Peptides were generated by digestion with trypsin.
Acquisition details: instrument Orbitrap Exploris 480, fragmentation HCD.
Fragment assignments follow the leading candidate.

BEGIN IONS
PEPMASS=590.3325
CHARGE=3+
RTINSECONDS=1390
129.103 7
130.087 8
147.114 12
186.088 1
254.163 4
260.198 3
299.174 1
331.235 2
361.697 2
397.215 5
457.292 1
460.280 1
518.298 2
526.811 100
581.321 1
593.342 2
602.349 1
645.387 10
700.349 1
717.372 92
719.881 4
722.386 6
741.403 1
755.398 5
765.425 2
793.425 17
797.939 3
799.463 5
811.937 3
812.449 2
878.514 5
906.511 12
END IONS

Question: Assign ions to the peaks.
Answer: 129.103 (y1-H2O), 130.087 (y1-NH3), 147.114 (y1), 186.088 (b2), 254.163 (int PR), 260.198 (y2), 299.174 (b3), 331.235 (y3), 460.280 (y4), 518.298 (y9-NH3(2+)), 526.811 (y9(2+)), 593.342 (int PRPIE), 602.349 (b5), 700.349 (b6-NH3), 717.372 (b6), 719.881 (b12(2+)), 722.386 (int PRPIEE), 755.398 (b13(2+)), 799.463 (y7), 811.937 (b14(2+))

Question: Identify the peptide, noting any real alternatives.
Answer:
1. GQLFRDPRPIEEAIK (confidence 0.98)

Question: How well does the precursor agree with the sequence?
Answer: Expected m/z 590.3283; deviation +7.1 ppm.

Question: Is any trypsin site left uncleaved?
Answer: Missed sites: 1, after R5.

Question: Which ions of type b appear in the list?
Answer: b2, b3, b5, b6, b12, b13 and b14.

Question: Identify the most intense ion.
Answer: The peak at m/z 526.811 is the ion y9(2+), which here means the last 9 residues (PRPIEEAIK), charge 2+.